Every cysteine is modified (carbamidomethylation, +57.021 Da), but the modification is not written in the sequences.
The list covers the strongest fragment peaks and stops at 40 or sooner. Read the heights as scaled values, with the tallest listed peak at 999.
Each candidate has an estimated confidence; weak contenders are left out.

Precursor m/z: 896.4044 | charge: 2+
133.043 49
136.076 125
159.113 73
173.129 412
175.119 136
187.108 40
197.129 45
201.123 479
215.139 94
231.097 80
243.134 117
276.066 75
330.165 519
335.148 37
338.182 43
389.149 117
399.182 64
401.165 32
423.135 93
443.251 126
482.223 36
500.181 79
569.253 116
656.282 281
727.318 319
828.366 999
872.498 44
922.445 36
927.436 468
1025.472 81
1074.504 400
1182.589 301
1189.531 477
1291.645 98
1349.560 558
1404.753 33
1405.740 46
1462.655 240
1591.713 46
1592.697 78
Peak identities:
- C(cam) immonium, 133.043
- a2, 173.129
- y1, 175.119
- b2, 201.123
- internal LE-CO, 215.139
- internal LE, 243.134
- internal CD, 276.066
- b3, 330.165
- y2, 335.148
- internal LCD, 389.149
- internal CDF, 423.135
- b4, 443.251
- y3, 482.223
- y4, 569.253
- y5, 656.282
- y6, 727.318
- y7, 828.366
- y8, 927.436
- y9, 1074.504
- y10, 1189.531
- y11, 1349.560
- y12, 1462.655
What it could be: {"SLELCDFVTASSFCR": "99%"}
PTMs: only the fixed ones; Formula: C76H118N20O26S2; Mass error: -1.4 ppm; Intensity explained: 82%; Backbone bonds with an ion: 13 of 14; Source protein: U3 small nucleolar ribonucleoprotein protein IMP3 (IMP3, Q9NV31); Residues: 94-108; Organism: Homo sapiens; Order not fixed by the main ion series: S1-L2

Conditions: Sampled organism(s): Homo sapiens. Dissociation method: HCD.